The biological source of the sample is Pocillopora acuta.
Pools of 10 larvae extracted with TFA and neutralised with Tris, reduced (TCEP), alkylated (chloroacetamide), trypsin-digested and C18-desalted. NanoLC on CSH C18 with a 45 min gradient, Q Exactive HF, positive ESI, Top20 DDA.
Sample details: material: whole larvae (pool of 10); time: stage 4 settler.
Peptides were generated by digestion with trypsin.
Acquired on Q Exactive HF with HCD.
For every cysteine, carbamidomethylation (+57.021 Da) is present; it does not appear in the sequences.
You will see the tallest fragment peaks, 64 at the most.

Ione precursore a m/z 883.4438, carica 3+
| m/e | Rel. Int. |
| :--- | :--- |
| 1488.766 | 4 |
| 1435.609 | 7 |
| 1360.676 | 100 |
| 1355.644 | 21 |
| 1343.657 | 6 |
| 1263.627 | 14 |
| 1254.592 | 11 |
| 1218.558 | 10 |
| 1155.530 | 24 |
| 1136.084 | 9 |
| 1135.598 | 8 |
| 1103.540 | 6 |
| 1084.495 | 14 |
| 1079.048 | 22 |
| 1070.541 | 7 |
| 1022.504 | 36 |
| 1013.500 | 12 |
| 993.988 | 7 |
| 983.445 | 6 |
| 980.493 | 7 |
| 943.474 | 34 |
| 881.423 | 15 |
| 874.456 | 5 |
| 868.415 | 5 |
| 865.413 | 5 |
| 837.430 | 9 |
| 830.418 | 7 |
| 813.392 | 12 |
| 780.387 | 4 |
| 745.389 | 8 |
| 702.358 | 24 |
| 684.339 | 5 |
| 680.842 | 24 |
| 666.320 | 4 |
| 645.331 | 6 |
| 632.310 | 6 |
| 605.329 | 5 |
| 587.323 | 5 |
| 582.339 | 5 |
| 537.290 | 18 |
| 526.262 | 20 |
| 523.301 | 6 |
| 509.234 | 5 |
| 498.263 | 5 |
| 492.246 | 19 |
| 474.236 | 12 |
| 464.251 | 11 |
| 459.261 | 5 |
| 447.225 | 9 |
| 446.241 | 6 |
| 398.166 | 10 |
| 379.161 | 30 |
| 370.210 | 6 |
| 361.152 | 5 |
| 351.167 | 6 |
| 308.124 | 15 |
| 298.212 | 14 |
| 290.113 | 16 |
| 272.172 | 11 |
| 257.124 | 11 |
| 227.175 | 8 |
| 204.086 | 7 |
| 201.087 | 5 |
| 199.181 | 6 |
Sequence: GSYALIGTPDANKPPWVTQDQHPR
Est. probability: 0.99
Modified residues: none
Explained intensity: 68%
Backbone bonds with an ion: 14 of 23
Ion assignments:
| m/z | ion |
|---|---|
| 1360.68 | y11 |
| 1022.50 | y18^2 |
| 943.47 | y16^2 |
| 379.16 | b4 |
| 680.84 | y11^2 |
| 1079.05 | y19^2 |
| 526.26 | int PDANK |
| 492.25 | b5 |
| 537.29 | y4 |
| 290.11 | b3-18 |
| 881.42 | y7 |
| 308.12 | b3 |
| 298.21 | int ALI |
| 1263.63 | y10 |
| 474.24 | b5-18 |
| 1013.50 | y18-18^2 |
| 464.25 | a5 |
| 272.17 | y2 |
| 398.17 | int PDAN |
| 837.43 | y14^2 |
| 227.18 | int LI |
| 1135.60 | y20^2 |
| 745.39 | b8-18 |
| 993.99 | y17^2 |
| 980.49 | y8 |
| 1070.54 | y19-17^2 |
| 199.18 | int LI-28 |
| 632.31 | y10^2 |
| 351.17 | a4 |
| 1343.66 | y11-17 |
| 361.15 | b4-18 |
| 587.32 | b6-18 |
| 605.33 | b6 |
| 1488.77 | y12 |